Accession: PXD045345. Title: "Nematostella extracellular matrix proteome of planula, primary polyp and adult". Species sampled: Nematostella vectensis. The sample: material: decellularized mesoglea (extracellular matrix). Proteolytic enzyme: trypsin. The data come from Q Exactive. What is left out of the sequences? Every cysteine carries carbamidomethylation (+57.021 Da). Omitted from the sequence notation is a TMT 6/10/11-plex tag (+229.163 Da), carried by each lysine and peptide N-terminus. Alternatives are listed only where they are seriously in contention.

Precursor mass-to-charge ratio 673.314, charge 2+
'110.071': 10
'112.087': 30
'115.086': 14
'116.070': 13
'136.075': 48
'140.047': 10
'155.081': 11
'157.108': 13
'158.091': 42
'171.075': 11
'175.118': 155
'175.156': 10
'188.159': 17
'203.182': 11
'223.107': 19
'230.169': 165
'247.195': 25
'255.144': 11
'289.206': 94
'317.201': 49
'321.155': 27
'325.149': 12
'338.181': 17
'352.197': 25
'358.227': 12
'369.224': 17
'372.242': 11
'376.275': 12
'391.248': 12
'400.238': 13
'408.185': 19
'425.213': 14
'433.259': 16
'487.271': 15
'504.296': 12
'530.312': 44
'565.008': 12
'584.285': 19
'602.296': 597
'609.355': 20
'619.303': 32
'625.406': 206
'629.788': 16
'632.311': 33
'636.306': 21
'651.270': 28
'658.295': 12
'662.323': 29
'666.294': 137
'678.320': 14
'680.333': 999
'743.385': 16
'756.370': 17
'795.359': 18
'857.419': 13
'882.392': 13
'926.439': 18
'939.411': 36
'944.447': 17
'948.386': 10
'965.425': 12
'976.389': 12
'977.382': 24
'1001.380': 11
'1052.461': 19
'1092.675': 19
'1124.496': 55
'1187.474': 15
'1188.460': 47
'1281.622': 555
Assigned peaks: y1 (175.118), y2 (338.181), y3 (425.213), y6 (680.333), y7 (795.359), y8 (882.392), b1 (317.201), b4 (666.294), y1-H2O (157.108), y1-NH3 (158.091), y2-NH3 (321.155), y3-NH3 (408.185), y6-H2O (662.323), y9-CH4SO (965.425), b2-CH4SO (400.238), b3-CH4SO (487.271), b4-CH4SO (602.296), b6-CH4SO (756.370), b7-CH4SO (857.419), b8-CH4SO (944.447), a1 (289.206), int(PG) (155.081), R-NH3 immonium (112.087), Y immonium (136.075), cleaved tag (230.169)
Call: SM(ox)SDPGTSYR (almost certain, 99%)
Modified residues: oxidation on M2 | Molecular formula: C52[13C]4H89N14[15N]O21S | Calculated mass: 1344.6183 Da | Bond coverage: 7 of 9 | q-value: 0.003 | Protein match: Pyruvate dehydrogenase E1 component subunit alpha (NEMVEDRAFT_v1g233533, A7SRY1) | Location: 296-305 | Organism: Nematostella vectensis | Observed mass: 1344.613 Da | Specificity: one end was not made by the enzyme